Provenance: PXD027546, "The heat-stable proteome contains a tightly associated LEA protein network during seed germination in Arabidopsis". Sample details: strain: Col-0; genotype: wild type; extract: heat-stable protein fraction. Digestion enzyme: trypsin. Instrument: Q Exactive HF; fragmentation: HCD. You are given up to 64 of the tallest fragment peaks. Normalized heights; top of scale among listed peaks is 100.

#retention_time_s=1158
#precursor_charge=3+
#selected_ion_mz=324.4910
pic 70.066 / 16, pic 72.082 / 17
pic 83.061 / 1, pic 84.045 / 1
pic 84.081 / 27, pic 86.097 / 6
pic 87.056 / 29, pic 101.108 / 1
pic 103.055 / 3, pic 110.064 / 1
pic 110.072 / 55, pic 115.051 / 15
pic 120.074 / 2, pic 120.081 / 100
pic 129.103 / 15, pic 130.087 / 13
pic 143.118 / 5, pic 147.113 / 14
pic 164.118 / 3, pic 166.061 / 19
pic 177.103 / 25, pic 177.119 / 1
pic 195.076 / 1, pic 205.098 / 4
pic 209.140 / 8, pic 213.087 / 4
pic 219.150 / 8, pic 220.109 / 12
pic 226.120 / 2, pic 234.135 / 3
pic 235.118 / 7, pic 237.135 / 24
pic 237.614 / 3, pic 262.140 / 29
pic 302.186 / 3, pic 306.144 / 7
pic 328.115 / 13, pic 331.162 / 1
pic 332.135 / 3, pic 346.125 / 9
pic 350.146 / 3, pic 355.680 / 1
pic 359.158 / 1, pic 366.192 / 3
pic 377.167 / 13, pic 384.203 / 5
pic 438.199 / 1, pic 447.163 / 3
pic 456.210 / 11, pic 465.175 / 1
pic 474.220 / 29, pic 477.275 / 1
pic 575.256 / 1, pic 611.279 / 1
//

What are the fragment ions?
Imm-P 70.066
Imm-V 72.082
Imm-K-NH3 84.081
a2 87.056
Imm-K 101.108
Imm-H 110.072
b2 115.051
Imm-F 120.081
y1-H2O 129.103
y1-NH3 130.087
y1 147.113
int(GF-CO) 177.103
int(GF) 205.098
int(VH-CO) 209.140
int(PD) 213.087
int(HP) 235.118
int(VH) 237.135
y4(2+) 237.614
y2 262.140
y5(2+) 306.144
int(PDD) 328.115
int(HPD) 350.146
y6(2+) 355.680
y3-H2O 359.158
y3 377.167
int(FVH) 384.203
y4-H2O 456.210
int(HPDD) 465.175
y4 474.220
y5 611.279

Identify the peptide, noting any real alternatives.
GGFVHPDDK (prob. 99%)

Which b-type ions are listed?
b2.

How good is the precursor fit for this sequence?
+0.3 ppm, based on a calculated m/z of 324.4909.